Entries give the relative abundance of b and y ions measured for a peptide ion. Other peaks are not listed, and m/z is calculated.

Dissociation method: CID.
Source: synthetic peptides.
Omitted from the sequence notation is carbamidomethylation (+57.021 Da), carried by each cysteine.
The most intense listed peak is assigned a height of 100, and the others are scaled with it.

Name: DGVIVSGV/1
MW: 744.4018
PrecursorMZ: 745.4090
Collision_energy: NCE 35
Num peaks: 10
262.14 3 y3
272.12 16 b3
361.21 14 y4
385.21 37 b4
474.29 11 y5
484.28 100 b5
571.31 47 b6
573.36 2 y6
628.33 44 b7
630.38 1 y7

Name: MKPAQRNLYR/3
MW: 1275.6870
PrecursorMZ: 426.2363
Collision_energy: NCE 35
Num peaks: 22
175.12 5 y1
179.10 1 b3(2+)
214.62 1 b4(2+)
226.14 1 y3(2+)
260.14 100 b2
278.65 1 b5(2+)
283.16 1 y4(2+)
338.18 2 y2
356.70 1 b6(2+)
357.20 1 b3
361.21 1 y5(2+)
413.72 5 b7(2+)
428.23 1 b4
451.27 2 y3
460.76 13 y7(2+)
470.26 2 b8(2+)
551.79 5 b9(2+)
556.29 2 b5
565.31 6 y4
573.33 68 y9(2+)
826.44 1 b7
1017.56 1 y8

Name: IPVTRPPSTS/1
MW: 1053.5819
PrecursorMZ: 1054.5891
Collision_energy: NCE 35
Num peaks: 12
310.21 1 b3
391.18 4 y4
411.26 3 b4
488.24 62 y5
567.36 100 b5
644.34 8 y6
664.41 1 b6
745.38 9 y7
844.45 15 y8
848.50 4 b8
941.51 6 y9
949.55 62 b9

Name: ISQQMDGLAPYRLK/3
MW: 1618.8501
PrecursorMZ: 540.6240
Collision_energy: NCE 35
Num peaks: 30
201.12 6 b2
260.20 1 y2
290.18 1 y4(2+)
329.18 1 b3
338.71 10 y5(2+)
374.23 8 y6(2+)
416.30 1 y3
430.77 2 y7(2+)
457.24 3 b4
459.28 12 y8(2+)
516.80 8 y9(2+)
579.36 1 y4
582.32 15 y10(2+)
588.28 2 b5
646.34 37 y11(2+)
676.41 13 y5
680.84 5 b12(2+)
703.31 11 b6
710.37 78 y12(2+)
737.38 5 b13(2+)
747.45 3 y6
753.89 100 y13(2+)
760.33 9 b7
860.54 1 y7
873.41 3 b8
917.56 1 y8
944.45 1 b9
1032.58 1 y9
1041.50 1 b10
1291.68 1 y11

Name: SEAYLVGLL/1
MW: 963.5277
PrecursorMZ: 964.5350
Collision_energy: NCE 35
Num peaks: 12
288.12 1 b3
302.21 1 y3
401.28 2 y4
451.18 1 b4
514.36 3 y5
564.27 8 b5
663.33 29 b6
677.42 3 y6
720.36 15 b7
748.46 1 y7
833.44 100 b8
877.50 1 y8

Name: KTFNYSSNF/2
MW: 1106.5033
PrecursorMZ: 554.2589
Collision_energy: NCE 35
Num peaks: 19
166.09 18 y1
230.15 4 b2
246.13 4 b4(2+)
280.13 25 y2
327.67 1 b5(2+)
367.16 17 y3
371.18 5 b6(2+)
377.22 14 b3
454.19 80 y4
471.72 38 b8(2+)
491.26 22 b4
617.26 26 y5
654.32 97 b5
731.30 17 y6
741.36 36 b6
828.39 40 b7
878.37 8 y7
942.43 100 b8
979.42 1 y8

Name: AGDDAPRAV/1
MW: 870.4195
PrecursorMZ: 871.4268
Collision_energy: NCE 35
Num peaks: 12
244.09 1 b3
345.22 2 y3
359.12 1 b4
430.16 1 b5
442.28 10 y4
513.31 100 y5
527.21 1 b6
628.34 53 y6
683.31 8 b7
743.37 3 y7
754.35 3 b8
800.39 1 y8

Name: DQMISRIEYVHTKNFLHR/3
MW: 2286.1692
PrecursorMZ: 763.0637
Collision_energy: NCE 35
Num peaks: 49
244.09 9 b2
312.18 9 y2
366.18 1 b6(2+)
375.13 8 b3
407.74 2 y6(2+)
425.26 9 y3
458.26 12 y7(2+)
487.24 6 b8(2+)
488.22 6 b4
526.79 24 y8(2+)
568.77 7 b9(2+)
572.33 24 y4
575.25 2 b5
576.33 10 y9(2+)
618.31 3 b10(2+)
657.86 29 y10(2+)
686.37 100 y5
686.84 100 b11(2+)
722.38 10 y11(2+)
731.35 54 b6
737.36 41 b12(2+)
778.92 7 y12(2+)
801.41 34 b13(2+)
814.47 68 y6
844.43 8 b7
856.97 6 y13(2+)
858.43 16 b14(2+)
900.49 27 y14(2+)
915.52 99 y7
931.96 10 b15(2+)
957.03 14 y15(2+)
973.48 55 b8
988.51 20 b16(2+)
1022.55 42 y16(2+)
1052.57 39 y8
1057.04 69 b17(2+)
1086.58 1 y17(2+)
1136.54 32 b9
1151.64 3 y9
1235.61 82 b10
1314.71 3 y10
1372.67 9 b11
1443.75 1 y11
1473.72 1 b12
1556.83 1 y12
1601.81 1 b13
1715.85 1 b14
1862.92 1 b15
1976.01 1 b16

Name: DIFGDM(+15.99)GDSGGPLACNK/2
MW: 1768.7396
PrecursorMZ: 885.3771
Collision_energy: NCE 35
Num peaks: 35
261.16 2 y2
376.19 1 b3
421.19 25 y3
433.21 1 b4
452.22 1 y9(2+)
492.22 23 y4
548.24 3 b5
605.31 1 y5
611.76 1 y12(2+)
669.28 2 y13(2+)
695.27 4 b6
697.79 20 y14(2+)
702.36 13 y6
752.29 2 b7
759.38 10 y7
771.32 100 y15(2+)
816.40 12 y8
827.86 2 y16(2+)
867.32 15 b8
903.44 18 y9
954.35 7 b9
1011.37 4 b10
1018.46 4 y10
1068.39 7 b11
1075.48 15 y11
1165.45 1 b12
1222.52 10 y12
1278.53 15 b13
1337.55 4 y13
1349.57 23 b14
1394.57 9 y14
1509.60 5 b15
1541.64 1 y15
1623.64 2 b16
1654.72 1 y16

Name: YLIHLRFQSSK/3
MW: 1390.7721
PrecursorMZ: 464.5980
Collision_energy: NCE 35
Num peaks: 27
147.11 1 y1
161.09 1 y3(2+)
234.14 2 y2
264.15 1 b4(2+)
277.15 37 b2
298.66 1 y5(2+)
321.18 2 y3
376.71 7 y6(2+)
390.24 3 b3
398.75 5 b6(2+)
433.25 27 y7(2+)
449.24 2 y4
472.28 1 b7(2+)
501.78 100 y8(2+)
527.30 5 b4
536.31 3 b8(2+)
579.82 3 b9(2+)
596.30 3 y5
614.86 50 y10(2+)
623.34 10 b10(2+)
640.38 2 b5
752.40 1 y6
796.48 1 b6
865.49 3 y7
943.55 1 b7
1002.55 1 y8
1115.63 1 y9

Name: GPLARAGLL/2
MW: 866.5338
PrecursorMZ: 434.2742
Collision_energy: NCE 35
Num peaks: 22
132.10 12 y1
155.08 25 b2
245.19 15 y2
248.16 1 b5(2+)
268.17 26 b3
283.67 2 b6(2+)
300.70 1 y6(2+)
302.21 3 y3
312.18 13 b7(2+)
339.20 14 b4
357.24 17 y7(2+)
368.73 93 b8(2+)
373.24 16 y4
405.76 24 y8(2+)
495.30 37 b5
529.35 39 y5
566.34 13 b6
600.38 100 y6
623.36 19 b7
713.47 55 y7
736.45 79 b8
810.52 1 y8

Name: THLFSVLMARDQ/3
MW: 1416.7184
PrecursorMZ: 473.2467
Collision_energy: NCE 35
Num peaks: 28
147.08 14 y1
239.11 1 b2
245.12 6 y4(2+)
250.14 1 b4(2+)
262.10 5 y2
293.65 2 b5(2+)
310.64 43 y5(2+)
343.19 12 b6(2+)
352.20 1 b3
367.19 52 y6(2+)
399.73 77 b7(2+)
416.72 7 y7(2+)
418.20 19 y3
460.24 4 y8(2+)
465.25 100 b8(2+)
489.24 73 y4
499.27 2 b4
500.77 18 b9(2+)
578.82 22 b10(2+)
586.30 9 b5
590.31 2 y10(2+)
620.28 83 y5
636.33 17 b11(2+)
685.37 48 b6
733.37 8 y6
798.45 42 b7
832.43 1 y7
929.49 1 b8